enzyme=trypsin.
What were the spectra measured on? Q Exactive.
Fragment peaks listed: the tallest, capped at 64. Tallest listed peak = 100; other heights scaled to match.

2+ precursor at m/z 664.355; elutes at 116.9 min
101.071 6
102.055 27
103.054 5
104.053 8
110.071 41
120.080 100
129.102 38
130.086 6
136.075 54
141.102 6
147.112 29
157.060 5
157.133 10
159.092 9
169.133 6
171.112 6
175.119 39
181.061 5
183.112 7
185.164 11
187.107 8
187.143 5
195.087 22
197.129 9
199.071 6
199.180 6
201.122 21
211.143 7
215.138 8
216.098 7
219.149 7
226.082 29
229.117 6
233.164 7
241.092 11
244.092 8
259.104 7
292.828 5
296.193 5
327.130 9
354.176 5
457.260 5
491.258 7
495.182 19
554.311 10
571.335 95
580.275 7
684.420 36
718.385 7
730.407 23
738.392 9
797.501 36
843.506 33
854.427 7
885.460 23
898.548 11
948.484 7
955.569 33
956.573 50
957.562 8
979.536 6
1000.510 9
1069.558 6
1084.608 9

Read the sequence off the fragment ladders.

Precursor m/z 664.355 at 2+ works out to 1326.695 Da neutral mass.

Start at 19.018 (water plus a proton) and follow the y series from the C-terminus:
y1 175.119: +156.101 = R
y? 571.335: +396.216 = an open gap
y? 684.420: +113.085 = L/I
y? 797.501: +113.081 = L/I
y? 898.548: +101.047 = T
y? 955.569: +57.021 = G
y? 1084.608: +129.039 = E
Gap between the last y ion and the whole peptide (MH+): 243.09 = possibly D + Q, or E + N, or G + W (order not shown)

Stepping through the b ions from the N-terminus, beginning from a proton (1.007):
b2 244.092: +243.085 = possibly D + Q, or E + N, or G + W (order not shown)
b? 854.427: +610.335 = an open gap
Interval from the last b ion to the full peptide (MH+ less H2O): 455.27 = an open gap

Between the cleavages of b 854.427 and y 571.335, by the precursor mass: 97.05 = P
Between the cleavages of b 854.427 and y 175.119, by the precursor mass: 299.16 = possibly L/I + W (order not shown)

These singly charged ions give only part of the sequence: [gap 243.085]EGTLLP[gap 299.16]R. L is written for L/I.

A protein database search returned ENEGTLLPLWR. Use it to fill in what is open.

243.085 Da is EN, whose residues add up to 243.086.
299.16 Da is LW, whose residues add up to 299.163.
The peptide's calculated mass is 1326.693 Da.

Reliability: 0.99
Ion assignments: a1 = 102.055; immonium W = 159.092; y1 = 175.119; a2 = 216.098; b2-H2O = 226.082; b2 = 244.092; y3-NH3 = 457.260; y4-NH3 = 554.311; y4 = 571.335; y5 = 684.420; y6 = 797.501; b8 = 854.427; y7 = 898.548; y8 = 955.569; y9 = 1084.608